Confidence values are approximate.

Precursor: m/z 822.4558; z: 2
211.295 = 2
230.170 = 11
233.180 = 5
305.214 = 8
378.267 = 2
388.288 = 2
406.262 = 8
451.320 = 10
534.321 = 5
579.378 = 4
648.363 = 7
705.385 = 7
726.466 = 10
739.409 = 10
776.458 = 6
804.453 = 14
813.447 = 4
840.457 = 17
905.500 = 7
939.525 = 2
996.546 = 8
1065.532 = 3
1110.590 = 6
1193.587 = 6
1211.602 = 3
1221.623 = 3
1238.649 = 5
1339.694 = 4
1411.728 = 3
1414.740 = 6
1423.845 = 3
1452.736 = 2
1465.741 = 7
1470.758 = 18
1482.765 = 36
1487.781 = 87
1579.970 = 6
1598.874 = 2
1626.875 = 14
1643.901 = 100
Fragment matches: 305.21 is intact tag | 378.27 is a1 | 406.26 is b1 | 451.32 is y1 | 534.32 is b2 | 579.38 is y2 | 648.36 is b3 | 705.39 is b4 | 739.41 is y3 | 776.46 is a5 | 804.45 is b5 | 813.45 is precursor-H2O++ | 840.46 is y4 | 905.50 is b6 | 939.53 is y5 | 996.55 is y6 | 1065.53 is b7 | 1110.59 is y7 | 1193.59 is b8 | 1221.62 is y8-NH3 | 1238.65 is y8 | 1643.90 is precursor
ID: [TMTpro]-TQNGVTC[Carbamidomethyl]QK[TMTpro] - firm, 99%
Modified residues: a TMTpro tag on the N-terminus, carbamidomethylation on C7 and a TMTpro tag on K9
Formula: C56[13C]14H120N16[15N]4O22S
Calculated mass: 1642.8958 Da
Matched intensity: 52%
Backbone bonds with an ion: 8 of 8
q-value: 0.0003
Organism: Python bivittatus
Neutral mass: 1642.897 Da
Residues whose order the peaks leave open: none

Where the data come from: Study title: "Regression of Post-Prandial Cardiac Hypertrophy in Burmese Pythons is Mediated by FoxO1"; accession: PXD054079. This one is from Python bivittatus. The sample: material: heart ventricle tissue; mixed: pooled feeding timepoints (TMT multiplex). The enzyme used for digestion was trypsin. MS/MS acquired on Q Exactive HF-X. The peak lists were processed by MaxQuant, which moves fragments of known charge to their 1+ m/z.